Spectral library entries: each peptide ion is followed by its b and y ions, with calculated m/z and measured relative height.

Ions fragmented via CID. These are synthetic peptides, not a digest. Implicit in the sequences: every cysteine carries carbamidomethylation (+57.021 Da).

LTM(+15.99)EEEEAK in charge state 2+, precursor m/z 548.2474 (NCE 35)
-----
881.356	100.00 <y(7)+>
441.181	73.00 <y(7)++>
491.217	60.01 <b(4)+>
734.320	49.00 <y(6)+>
491.705	21.00 <y(8)++>
605.278	20.00 <y(5)+>
215.139	16.00 <b(2)+>
476.235	16.00 <y(4)+>
982.403	15.00 <y(8)+>
218.150	13.00 <y(2)+>
878.345	11.00 <b(7)+>
949.382	8.00 <b(8)+>
347.193	7.00 <y(3)+>
620.260	7.00 <b(5)+>
362.174	6.00 <b(3)+>
749.302	5.00 <b(6)+>
-----

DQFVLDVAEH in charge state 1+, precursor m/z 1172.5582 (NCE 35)
-----
1017.489	100.00 <b(9)+>
817.409	74.02 <b(7)+>
888.446	66.02 <b(8)+>
570.252	39.99 <y(5)+>
683.336	35.01 <y(6)+>
929.473	35.01 <y(8)+>
718.341	34.01 <b(6)+>
1057.531	29.00 <y(9)+>
490.230	28.00 <b(4)+>
455.225	27.00 <y(4)+>
603.314	17.00 <b(5)+>
782.404	16.00 <y(7)+>
391.161	5.00 <b(3)+>
356.156	4.00 <y(3)+>
-----

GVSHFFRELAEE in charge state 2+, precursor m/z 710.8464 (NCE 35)
-----
637.320	100.00 <b(11)++>
572.799	72.02 <b(10)++>
632.801	38.99 <y(10)++>
537.280	35.01 <b(9)++>
893.436	35.01 <y(7)+>
1040.505	33.01 <y(8)+>
1144.590	27.00 <b(10)+>
1073.553	24.00 <b(9)+>
589.285	22.00 <y(9)++>
682.336	16.00 <y(11)++>
746.368	16.00 <y(6)+>
528.257	14.00 <b(5)+>
590.267	13.00 <y(5)+>
480.738	12.00 <b(8)++>
675.325	11.00 <b(6)+>
960.469	9.00 <b(8)+>
831.426	7.00 <b(7)+>
381.188	6.00 <b(4)+>
1177.564	4.00 <y(9)+>
277.103	3.00 <y(2)+>
348.140	3.00 <y(3)+>
416.217	3.00 <b(7)++>
1264.596	3.00 <y(10)+>
1273.632	2.00 <b(11)+>
461.224	1.00 <y(4)+>
-----